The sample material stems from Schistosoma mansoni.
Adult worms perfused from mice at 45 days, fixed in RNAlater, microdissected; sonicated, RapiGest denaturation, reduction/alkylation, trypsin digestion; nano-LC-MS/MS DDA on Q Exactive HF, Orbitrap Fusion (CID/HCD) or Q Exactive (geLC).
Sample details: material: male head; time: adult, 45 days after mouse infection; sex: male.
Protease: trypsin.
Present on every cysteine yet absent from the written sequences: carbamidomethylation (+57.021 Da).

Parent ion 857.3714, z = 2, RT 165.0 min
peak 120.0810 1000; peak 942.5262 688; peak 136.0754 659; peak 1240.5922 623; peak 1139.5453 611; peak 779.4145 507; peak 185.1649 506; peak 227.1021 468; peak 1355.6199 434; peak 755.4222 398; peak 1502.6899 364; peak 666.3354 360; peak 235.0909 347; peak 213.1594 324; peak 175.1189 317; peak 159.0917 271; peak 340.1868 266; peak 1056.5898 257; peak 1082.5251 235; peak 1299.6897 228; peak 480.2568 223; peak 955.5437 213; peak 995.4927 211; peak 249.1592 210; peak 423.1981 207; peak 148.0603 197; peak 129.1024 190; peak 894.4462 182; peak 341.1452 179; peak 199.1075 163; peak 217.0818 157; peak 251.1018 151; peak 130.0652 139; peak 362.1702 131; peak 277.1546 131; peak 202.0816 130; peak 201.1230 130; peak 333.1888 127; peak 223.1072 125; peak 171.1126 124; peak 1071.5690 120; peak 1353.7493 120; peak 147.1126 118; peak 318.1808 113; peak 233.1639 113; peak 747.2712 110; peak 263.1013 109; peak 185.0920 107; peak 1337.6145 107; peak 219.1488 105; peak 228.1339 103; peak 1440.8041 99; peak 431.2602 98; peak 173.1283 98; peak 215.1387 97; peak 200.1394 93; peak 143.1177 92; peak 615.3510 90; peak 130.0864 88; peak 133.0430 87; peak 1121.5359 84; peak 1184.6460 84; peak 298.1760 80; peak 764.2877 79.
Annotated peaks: {"148.06": "y1 +E", "235.09": "y2 +S", "202.08": "b2 +SN", "764.29": "b6", "217.08": "y2-H2O", "747.27": "b6-NH3", "340.19": "internal PEI", "341.15": "internal NPE", "120.08": "imm F", "136.08": "imm Y", "159.09": "imm W"}
Possible peptides:
1. SNWDNFVNPEIYSE (confidence 0.90)
Molecular formula: C77H104N18O27
Intensity explained: 23%
Backbone bonds with an ion: 4 of 13
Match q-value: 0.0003
Organism: Schistosoma mansoni
Residues the ladder does not order: S1-N2, W3-F6, V7-Y12